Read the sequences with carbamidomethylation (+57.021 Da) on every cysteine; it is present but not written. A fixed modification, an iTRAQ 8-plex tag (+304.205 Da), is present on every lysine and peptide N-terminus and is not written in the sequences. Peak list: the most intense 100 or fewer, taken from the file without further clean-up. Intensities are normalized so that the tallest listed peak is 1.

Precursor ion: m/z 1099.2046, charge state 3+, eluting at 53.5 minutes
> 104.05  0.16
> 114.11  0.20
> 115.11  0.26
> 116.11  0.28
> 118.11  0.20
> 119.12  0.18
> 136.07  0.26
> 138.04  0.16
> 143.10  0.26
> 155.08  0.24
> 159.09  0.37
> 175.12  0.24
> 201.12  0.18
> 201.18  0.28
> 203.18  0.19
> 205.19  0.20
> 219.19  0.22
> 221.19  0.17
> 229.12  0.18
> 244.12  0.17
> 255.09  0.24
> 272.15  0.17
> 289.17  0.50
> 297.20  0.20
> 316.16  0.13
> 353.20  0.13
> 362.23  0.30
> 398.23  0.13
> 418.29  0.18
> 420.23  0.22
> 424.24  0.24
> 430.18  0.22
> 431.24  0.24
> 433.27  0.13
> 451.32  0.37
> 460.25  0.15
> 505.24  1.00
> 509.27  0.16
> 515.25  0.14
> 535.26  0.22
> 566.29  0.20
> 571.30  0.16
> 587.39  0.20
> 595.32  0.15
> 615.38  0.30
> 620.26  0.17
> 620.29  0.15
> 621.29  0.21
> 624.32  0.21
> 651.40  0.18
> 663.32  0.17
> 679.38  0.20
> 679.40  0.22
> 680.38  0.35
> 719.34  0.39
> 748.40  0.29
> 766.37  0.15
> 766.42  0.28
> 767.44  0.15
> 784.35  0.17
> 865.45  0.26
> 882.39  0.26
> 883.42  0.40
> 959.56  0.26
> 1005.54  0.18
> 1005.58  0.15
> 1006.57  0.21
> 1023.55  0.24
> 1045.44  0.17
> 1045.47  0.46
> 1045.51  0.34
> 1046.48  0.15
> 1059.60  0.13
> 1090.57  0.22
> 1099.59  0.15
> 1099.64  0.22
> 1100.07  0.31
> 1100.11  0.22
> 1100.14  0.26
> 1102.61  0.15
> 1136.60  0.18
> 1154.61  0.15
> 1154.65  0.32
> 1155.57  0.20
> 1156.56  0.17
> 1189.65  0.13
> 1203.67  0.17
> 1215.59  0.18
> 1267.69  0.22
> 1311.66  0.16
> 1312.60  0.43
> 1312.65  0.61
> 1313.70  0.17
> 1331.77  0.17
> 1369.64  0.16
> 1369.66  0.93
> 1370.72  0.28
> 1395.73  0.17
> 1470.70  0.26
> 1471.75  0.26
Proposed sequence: GM[+15.9949]GLSVGTMIAGWDETGPGLYYVDSEGGR, 99%
PTMs: oxidation on M2
Theoretical neutral mass: 3294.5480 Da
Mass error: +13.3 ppm
Observed mass: 3294.592 Da
Fragment ions:
* 104.05 = imm M
* 114.11 = reporter ion
* 115.11 = reporter ion
* 116.11 = reporter ion
* 118.11 = reporter ion
* 119.12 = reporter ion
* 136.07 = imm Y
* 159.09 = imm W
* 175.12 = y1
* 289.17 = y3
* 362.23 = b1
* 430.18 = internal AGWD
* 505.24 = y5
* 509.27 = b2
* 566.29 = b3
* 615.38 = b4-CH4SO
* 620.26 = y6
* 679.38 = b4
* 719.34 = y7
* 748.40 = b5-H2O
* 766.42 = b5
* 882.39 = y8
* 1005.54 = b8-H2O
* 1023.55 = b8
* 1045.47 = y9
* 1046.48 = y9 isotope
* 1136.60 = b9-H2O
* 1154.61 = b9
* 1203.67 = b10-CH4SO
* 1215.59 = y11
* 1267.69 = b10
* 1312.60 = y12
* 1369.64 = y13
* 1395.73 = b12
* 1470.70 = y14

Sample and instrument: Sample organism: Arachis hypogaea. Conditions of this sample: run type: fraction series; material: shell; extract: high-pH reversed-phase peptide fraction; itraq channels: mixed treatment conditions. The protease used was trypsin. Recorded on TripleTOF 5600.